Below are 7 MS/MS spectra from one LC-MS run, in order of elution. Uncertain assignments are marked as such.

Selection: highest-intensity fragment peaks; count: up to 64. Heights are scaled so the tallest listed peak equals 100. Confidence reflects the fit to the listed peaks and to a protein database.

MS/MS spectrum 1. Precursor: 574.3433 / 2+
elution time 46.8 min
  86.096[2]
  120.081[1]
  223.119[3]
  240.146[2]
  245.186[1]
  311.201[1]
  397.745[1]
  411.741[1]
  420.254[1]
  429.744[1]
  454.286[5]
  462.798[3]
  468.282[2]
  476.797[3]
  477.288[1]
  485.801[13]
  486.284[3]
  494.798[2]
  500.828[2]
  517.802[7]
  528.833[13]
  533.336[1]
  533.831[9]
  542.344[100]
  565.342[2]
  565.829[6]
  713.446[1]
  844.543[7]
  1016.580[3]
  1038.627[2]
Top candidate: M[Oxidation]RPRKAFLL
Confidence in the match: 85%
Modifications: oxidation on M1
Elemental formula: C52H90N16O11S
Theoretical neutral mass: 1146.6696 Da
Backbone bonds with an ion: 4 of 8
Observed mass: 1146.672 Da
Order not shown by the fragments: P3-F7
Ions assigned: p-CH4SO²⁺ 542.344, y(7) 844.543, p-NH3²⁺ 565.829, b(8) 1016.580, imm(L/I) 86.096, b(2)-CH4SO 240.146, y(8)²⁺ 500.828, p-H2O²⁺ 565.342, y(2) 245.186, imm(F) 120.081

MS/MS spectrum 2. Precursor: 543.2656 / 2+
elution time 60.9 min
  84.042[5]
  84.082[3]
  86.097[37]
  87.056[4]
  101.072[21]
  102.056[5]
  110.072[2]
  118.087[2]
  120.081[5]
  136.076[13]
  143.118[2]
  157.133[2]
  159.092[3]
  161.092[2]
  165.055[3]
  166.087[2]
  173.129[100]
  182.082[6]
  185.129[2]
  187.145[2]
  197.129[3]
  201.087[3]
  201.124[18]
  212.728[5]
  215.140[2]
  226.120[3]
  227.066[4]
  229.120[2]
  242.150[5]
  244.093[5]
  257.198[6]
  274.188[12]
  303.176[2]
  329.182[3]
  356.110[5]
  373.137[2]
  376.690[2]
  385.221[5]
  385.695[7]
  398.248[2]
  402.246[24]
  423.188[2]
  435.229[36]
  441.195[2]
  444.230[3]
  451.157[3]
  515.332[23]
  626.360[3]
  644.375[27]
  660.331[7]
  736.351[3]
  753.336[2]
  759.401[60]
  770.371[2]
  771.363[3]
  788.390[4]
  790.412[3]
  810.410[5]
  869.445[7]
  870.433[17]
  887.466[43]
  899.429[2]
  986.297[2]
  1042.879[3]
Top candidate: [Gln->pyro-Glu]-QSQVEEQRV
Confidence in the match: 90%
Modifications: cyclisation to pyroglutamate on the N-terminus
Elemental formula: C44H72N14O18
Theoretical neutral mass: 1084.5149 Da
Backbone bonds with an ion: 6 of 8
Observed mass: 1084.517 Da
Order not shown by the fragments: Q1-S2
Ions assigned: y(6) 759.401, y(7) 887.466, y(7)-H2O²⁺ 435.229, y(3) 402.246, imm(Q) 101.072, y(7)-NH3 870.433, y(2) 274.188, y(5) 660.331, y(7)-H2O 869.445, y(3)-NH3 385.221, imm(E) 102.056, y(7)²⁺ 444.230, y(1) 118.087

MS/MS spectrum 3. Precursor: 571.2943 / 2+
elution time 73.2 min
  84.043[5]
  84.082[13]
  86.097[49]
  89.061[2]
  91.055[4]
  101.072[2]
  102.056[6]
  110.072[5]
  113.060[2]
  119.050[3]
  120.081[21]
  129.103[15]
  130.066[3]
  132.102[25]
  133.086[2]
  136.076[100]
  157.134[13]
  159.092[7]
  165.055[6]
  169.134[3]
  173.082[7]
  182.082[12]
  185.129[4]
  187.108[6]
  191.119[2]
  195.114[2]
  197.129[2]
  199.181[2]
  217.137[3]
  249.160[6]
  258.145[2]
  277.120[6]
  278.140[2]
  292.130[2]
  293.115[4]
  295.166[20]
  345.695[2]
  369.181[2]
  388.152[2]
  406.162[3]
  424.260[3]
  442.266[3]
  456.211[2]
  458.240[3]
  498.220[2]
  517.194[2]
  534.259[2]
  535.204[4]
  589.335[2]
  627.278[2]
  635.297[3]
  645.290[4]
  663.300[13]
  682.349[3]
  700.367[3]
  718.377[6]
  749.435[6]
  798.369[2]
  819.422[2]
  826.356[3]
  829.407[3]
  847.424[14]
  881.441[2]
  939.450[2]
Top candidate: ALKEEFEYI
Confidence in the match: 90%
Modifications: none
Elemental formula: C54H80N10O17
Theoretical neutral mass: 1140.5703 Da
Backbone bonds with an ion: 5 of 8
Observed mass: 1140.574 Da
Order not shown by the fragments: A1-L2, K3-E4, E5-F6
Ions assigned: imm(Y) 136.076, imm(L/I) 86.097, y(1) 132.102, imm(F) 120.081, y(2) 295.166, b(7) 847.424, a(2) 157.134, imm(K-NH3) 84.082, b(6) 718.377, imm(E) 102.056, internal EF 277.120, imm(E-H2O) 84.043, internal EEFE 535.204, internal EY 293.115, b(2) 185.129, b(7)-H2O 829.407, b(4)-H2O 424.260, internal EEF 406.162, b(4) 442.266, b(6)-H2O 700.367, internal EEF-H2O 388.152, internal KE 258.145, a(7) 819.422, internal KEEF 534.259, y(7)-H2O 939.450

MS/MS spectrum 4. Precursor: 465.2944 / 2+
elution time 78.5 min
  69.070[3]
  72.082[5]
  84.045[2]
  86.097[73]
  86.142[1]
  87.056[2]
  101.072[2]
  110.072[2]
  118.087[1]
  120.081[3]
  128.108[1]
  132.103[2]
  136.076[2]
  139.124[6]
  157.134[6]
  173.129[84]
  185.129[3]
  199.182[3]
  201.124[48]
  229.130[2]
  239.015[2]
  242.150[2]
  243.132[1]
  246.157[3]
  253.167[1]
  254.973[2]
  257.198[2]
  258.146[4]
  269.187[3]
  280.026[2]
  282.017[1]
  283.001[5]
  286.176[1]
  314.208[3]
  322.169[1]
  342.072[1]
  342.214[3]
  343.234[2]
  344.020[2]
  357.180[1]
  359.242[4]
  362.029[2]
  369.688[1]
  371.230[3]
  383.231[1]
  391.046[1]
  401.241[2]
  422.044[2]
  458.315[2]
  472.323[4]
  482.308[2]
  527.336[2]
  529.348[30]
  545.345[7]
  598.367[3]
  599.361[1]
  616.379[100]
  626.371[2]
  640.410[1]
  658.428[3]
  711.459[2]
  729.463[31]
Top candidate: SLISGIIRA
Confidence in the match: 95%
Modifications: none
Elemental formula: C41H76N12O12
Theoretical neutral mass: 928.5706 Da
Backbone bonds with an ion: 6 of 8
Observed mass: 928.574 Da
Order not shown by the fragments: S1-L2, R8-A9
Ions assigned: y(6) 616.379, a(2) 173.129, imm(L/I) 86.097, b(2) 201.124, y(7) 729.463, y(5) 529.348, internal ISG 258.146, y(3) 359.242, y(4) 472.323, y(3)-NH3 342.214, internal LISG 371.230, b(3) 314.208, y(2) 246.157, y(6)-H2O 598.367, b(4) 401.241, y(7)-H2O 711.459, y(2)-NH3 229.130, b(4)-H2O 383.231

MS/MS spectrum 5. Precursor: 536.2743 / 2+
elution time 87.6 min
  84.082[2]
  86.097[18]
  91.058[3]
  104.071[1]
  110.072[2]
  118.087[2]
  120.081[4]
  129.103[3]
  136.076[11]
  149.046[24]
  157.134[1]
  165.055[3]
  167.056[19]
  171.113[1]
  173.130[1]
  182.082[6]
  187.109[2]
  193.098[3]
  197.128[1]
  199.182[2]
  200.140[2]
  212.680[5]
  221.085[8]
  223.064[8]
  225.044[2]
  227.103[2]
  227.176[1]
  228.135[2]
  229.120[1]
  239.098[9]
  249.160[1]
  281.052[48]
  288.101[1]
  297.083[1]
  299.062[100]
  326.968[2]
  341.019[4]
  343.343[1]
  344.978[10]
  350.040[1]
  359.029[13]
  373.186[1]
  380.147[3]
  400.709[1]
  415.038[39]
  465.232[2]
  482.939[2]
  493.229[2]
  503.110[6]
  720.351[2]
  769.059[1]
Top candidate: unassigned
Observed mass: 1070.534 Da

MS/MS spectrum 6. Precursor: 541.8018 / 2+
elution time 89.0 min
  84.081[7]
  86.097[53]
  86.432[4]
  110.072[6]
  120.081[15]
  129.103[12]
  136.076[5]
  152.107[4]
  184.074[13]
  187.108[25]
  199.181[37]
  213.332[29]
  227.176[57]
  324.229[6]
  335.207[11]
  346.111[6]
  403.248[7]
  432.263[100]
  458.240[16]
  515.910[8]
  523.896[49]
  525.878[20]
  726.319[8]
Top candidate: no reliable match
Observed mass: 1081.589 Da

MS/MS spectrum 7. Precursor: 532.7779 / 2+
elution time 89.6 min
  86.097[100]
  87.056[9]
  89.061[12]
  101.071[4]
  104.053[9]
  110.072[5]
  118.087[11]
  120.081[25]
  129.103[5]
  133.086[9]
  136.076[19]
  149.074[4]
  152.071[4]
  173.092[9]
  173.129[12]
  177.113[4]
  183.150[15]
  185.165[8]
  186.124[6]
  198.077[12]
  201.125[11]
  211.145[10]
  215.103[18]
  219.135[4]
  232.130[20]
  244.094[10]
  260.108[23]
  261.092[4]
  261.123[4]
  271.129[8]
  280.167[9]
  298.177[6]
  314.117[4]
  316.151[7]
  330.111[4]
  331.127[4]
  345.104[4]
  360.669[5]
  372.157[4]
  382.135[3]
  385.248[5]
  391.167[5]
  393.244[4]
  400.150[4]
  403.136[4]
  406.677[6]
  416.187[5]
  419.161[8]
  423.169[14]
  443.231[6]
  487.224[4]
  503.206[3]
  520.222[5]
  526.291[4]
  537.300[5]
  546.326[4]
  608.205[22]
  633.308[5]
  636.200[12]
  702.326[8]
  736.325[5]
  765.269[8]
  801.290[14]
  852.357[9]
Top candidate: MQYPISINV
Confidence in the match: 95%
Modifications: none
Elemental formula: C48H77N11O14S
Theoretical neutral mass: 1063.5372 Da
Backbone bonds with an ion: 6 of 8
Observed mass: 1063.541 Da
Order not shown by the fragments: M1-Q2, S6-I7
Ions assigned: imm(L/I) 86.097, b(2) 260.108, y(2) 232.130, imm(Y) 136.076, y(2)-NH3 215.103, b(3) 423.169, y(1) 118.087, imm(N) 87.056, imm(M) 104.053, internal PIS-H2O 280.167, b(6)-H2O 702.326, internal PIS 298.177, b(4) 520.222, b(5) 633.308, imm(Q) 101.071

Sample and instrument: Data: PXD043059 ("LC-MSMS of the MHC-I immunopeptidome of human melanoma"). Sample species: Homo sapiens. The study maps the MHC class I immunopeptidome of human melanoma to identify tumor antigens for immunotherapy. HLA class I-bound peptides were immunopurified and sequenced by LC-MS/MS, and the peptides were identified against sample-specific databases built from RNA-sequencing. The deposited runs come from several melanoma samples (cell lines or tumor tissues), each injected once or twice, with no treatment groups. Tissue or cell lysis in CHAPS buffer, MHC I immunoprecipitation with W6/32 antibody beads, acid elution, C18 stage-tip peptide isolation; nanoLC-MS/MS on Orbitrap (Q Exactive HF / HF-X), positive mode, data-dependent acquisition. The sample: extract: MHC class I immunoprecipitated peptides. Was there a digestion step? No, the peptides were measured without protease treatment.